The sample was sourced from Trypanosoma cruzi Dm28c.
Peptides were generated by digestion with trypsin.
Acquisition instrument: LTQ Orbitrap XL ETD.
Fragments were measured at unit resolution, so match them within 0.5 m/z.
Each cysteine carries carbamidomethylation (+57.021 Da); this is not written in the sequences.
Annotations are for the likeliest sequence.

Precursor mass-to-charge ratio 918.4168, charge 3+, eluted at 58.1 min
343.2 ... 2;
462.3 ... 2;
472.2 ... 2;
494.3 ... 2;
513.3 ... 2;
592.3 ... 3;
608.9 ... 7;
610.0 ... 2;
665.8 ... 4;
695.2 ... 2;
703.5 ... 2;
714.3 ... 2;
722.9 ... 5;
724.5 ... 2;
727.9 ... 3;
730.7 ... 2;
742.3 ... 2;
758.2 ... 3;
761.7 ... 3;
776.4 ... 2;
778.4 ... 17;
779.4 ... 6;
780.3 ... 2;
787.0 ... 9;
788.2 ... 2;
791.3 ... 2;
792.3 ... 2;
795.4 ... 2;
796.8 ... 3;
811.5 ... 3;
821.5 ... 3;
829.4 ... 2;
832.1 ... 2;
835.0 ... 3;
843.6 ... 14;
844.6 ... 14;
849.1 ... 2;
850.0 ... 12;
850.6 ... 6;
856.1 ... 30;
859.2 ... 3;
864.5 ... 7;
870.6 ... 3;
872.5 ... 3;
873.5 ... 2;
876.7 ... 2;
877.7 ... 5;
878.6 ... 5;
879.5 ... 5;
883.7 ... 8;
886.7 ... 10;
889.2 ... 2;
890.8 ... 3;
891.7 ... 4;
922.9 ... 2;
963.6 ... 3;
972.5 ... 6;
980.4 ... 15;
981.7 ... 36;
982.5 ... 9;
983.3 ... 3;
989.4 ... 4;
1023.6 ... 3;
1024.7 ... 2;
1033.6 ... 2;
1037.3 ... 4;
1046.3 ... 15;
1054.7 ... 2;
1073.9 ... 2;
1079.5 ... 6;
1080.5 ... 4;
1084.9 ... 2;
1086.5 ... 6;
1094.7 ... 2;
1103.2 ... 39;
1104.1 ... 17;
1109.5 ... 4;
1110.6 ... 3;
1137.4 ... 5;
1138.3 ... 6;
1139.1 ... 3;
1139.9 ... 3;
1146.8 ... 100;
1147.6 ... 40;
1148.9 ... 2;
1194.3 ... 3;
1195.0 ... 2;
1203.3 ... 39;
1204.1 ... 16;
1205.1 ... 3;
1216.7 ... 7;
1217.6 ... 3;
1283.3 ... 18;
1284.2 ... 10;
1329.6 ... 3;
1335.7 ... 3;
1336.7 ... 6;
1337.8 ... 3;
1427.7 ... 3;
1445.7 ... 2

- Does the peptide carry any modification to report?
  No, none to report.

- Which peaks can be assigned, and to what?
  462.3 -> b4, 592.3 -> y5, 722.9 -> y12^2, 778.4 -> y6, 779.4 -> y6 isotope, 787.0 -> y13^2, 792.3 -> b7, 843.6 -> y14^2, 850.0 -> y21-H2O^3, 856.1 -> y21^3, 980.4 -> y8, 981.7 -> y16^2, 1046.3 -> y17^2, 1079.5 -> y9, 1080.5 -> y9 isotope, 1103.2 -> y18^2, 1146.8 -> y19^2, 1203.3 -> y20^2, 1283.3 -> y21^2, 1329.6 -> y11

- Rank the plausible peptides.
  TSCLSNEEFIQDLHVSDWSETQK
Chance of being right: 99%

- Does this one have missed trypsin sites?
  It has none.